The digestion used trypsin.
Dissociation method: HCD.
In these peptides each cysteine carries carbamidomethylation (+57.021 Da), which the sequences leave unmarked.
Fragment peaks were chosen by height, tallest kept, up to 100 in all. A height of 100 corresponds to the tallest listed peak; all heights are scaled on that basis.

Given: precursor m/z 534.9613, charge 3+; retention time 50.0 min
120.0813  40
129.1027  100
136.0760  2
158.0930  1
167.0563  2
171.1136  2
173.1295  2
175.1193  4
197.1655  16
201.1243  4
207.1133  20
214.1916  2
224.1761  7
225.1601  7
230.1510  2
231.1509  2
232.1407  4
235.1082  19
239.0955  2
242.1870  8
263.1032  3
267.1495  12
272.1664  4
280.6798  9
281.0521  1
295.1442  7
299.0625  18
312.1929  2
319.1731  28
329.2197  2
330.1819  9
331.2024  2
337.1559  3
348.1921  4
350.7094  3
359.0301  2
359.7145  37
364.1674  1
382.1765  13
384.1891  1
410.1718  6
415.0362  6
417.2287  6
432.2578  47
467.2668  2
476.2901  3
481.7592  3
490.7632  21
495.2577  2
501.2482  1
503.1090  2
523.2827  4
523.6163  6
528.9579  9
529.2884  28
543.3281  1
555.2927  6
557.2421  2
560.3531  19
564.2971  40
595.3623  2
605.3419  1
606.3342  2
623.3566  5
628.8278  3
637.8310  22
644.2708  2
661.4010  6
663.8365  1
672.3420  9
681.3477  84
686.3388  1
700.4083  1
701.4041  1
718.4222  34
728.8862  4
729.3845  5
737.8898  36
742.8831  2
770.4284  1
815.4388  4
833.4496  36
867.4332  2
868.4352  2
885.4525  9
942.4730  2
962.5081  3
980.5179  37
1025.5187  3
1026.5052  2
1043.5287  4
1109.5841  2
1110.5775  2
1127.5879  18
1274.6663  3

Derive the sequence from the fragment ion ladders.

The precursor appears at m/z 534.9613 with charge 3+; its neutral mass is 1601.862 Da.

The y ladder begins at 19.018 (water plus a proton) and is read from the C-terminus:
y1 175.1193: +156.1015 = R
y2 232.1407: +57.0214 = G
y3 319.1731: +87.0324 = S
y4 432.2578: +113.0847 = L/I
y5 560.3531: +128.0953 = K
y6 661.4010: +101.0479 = T
y7 718.4222: +57.0212 = G
y8 833.4496: +115.0274 = D
y9 980.5179: +147.0683 = F
y10 1127.5879: +147.0700 = F
y11 1274.6663: +147.0784 = F
Step from the final y ion to the whole peptide (MH+): 328.20 = a gap of unknown composition

Series: b; read from: N-terminus; start: a proton (1.007):
b2 242.1870: +241.1797 = a mass that would fit K + L/I
b3 329.2197: +87.0327 = S
b4 476.2901: +147.0704 = F
b5 623.3566: +147.0665 = F
b6 770.4284: +147.0718 = F
b7 885.4525: +115.0241 = D
b8 942.4730: +57.0205 = G
b9 1043.5287: +101.0557 = T

Together the steps give <241.1797>SFFFDGTKLSGR, with each open stretch written as its mass. Mass does not tell L from I, so L stands for either.

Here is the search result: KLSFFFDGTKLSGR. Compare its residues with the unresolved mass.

KL accounts for the 241.1797 gap (calc. 241.179).
The peptide's calculated mass is 1601.857 Da.

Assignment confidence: 99%
Peak identities: 120.0813 is immonium F, 158.0930 is y1-NH3, 173.1295 is int. LS-CO, 175.1193 is y1, 201.1243 is int. LS, 207.1133 is int. SF-CO, 214.1916 is a2, 224.1761 is b2-H2O, 225.1601 is b2-NH3, 230.1510 is int. TK, 232.1407 is y2, 235.1082 is int. SF, 242.1870 is b2, 263.1032 is int. FD, 267.1495 is int. FF-CO, 272.1664 is y5-NH3^2+, 280.6798 is y5^2+, 295.1442 is int. FF, 312.1929 is b3-NH3, 319.1731 is y3, 329.2197 is b3, 330.1819 is int. LSF-H2O, 331.2024 is y6^2+, 348.1921 is int. LSF, 350.7094 is y7-H2O^2+, 359.7145 is y7^2+, 364.1674 is int. SFF-H2O, 382.1765 is int. SFF, 410.1718 is int. FFD, 417.2287 is y8^2+, 432.2578 is y4, 476.2901 is b4, 481.7592 is y9-H2O^2+, 490.7632 is y9^2+, 495.2577 is int. LSFF, 528.9579 is p-H2O^3+, 529.2884 is p-NH3^3+, 543.3281 is y5-NH3, 555.2927 is y10-H2O^2+, 557.2421 is int. FFFD, 560.3531 is y5, 564.2971 is y10^2+, 595.3623 is a5, 605.3419 is b5-H2O, 606.3342 is b5-NH3, 623.3566 is b5, 628.8278 is y11-H2O^2+, 637.8310 is y11^2+, 661.4010 is y6, 672.3420 is y12-H2O^2+, 681.3477 is y12^2+, 700.4083 is y7-H2O, 718.4222 is y7, 728.8862 is y13-H2O^2+, 729.3845 is y13-H2O^2+ isotope, 737.8898 is y13^2+, 770.4284 is b6, 815.4388 is y8-H2O, 833.4496 is y8, 885.4525 is b7, 942.4730 is b8, 962.5081 is y9-H2O, 980.5179 is y9, 1025.5187 is b9-H2O, 1043.5287 is b9, 1109.5841 is y10-H2O, 1127.5879 is y10, 1274.6663 is y11